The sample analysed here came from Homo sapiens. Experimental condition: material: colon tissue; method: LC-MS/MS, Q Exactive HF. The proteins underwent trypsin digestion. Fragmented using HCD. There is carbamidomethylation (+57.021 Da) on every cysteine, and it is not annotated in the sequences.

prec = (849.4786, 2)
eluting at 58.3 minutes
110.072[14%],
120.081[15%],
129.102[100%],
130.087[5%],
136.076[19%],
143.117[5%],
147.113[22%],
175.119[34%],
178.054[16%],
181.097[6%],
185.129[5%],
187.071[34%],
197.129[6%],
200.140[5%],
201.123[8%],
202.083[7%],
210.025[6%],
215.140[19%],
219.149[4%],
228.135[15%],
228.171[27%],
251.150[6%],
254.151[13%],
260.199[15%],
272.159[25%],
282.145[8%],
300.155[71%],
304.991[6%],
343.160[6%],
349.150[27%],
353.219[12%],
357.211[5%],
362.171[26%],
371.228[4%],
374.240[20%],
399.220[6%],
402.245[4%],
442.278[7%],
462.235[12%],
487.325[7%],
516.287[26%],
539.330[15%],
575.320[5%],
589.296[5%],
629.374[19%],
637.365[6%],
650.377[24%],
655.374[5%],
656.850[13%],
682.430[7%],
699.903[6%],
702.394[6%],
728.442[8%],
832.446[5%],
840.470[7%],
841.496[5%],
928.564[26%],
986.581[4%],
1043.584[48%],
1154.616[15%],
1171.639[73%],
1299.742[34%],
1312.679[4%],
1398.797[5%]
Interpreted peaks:
* 1171.639 = y10
* 300.155 = b3
* 1043.584 = y9
* 175.119 = y1
* 187.071 = b2
* 1299.742 = y11
* 228.171 = internal-VK
* 928.564 = y8
* 516.287 = y4
* 272.159 = a3
* 650.377 = y11(2+)
* 629.374 = y5
* 228.135 = internal-IN
* 1154.616 = y10-17
* 201.123 = internal-SL
* 728.442 = y6
* 282.145 = b3-18
* 840.470 = prec-18(2+)
* 637.365 = b6-18
* 399.220 = b4
* 699.903 = y12(2+)
* 655.374 = b6
* 200.140 = internal-IN-28
* 1398.797 = y12
* 402.245 = y3
* 371.228 = a4
Best hit: EGIVKQDSLVINLNR
Chance of being right: 99%
Next best: n/a
Molecular formula: C73H128N22O24 | Explained intensity: 53% | Backbone bonds with an ion: 11 of 14 | Species: Homo sapiens | Measured neutral mass: 1696.943 Da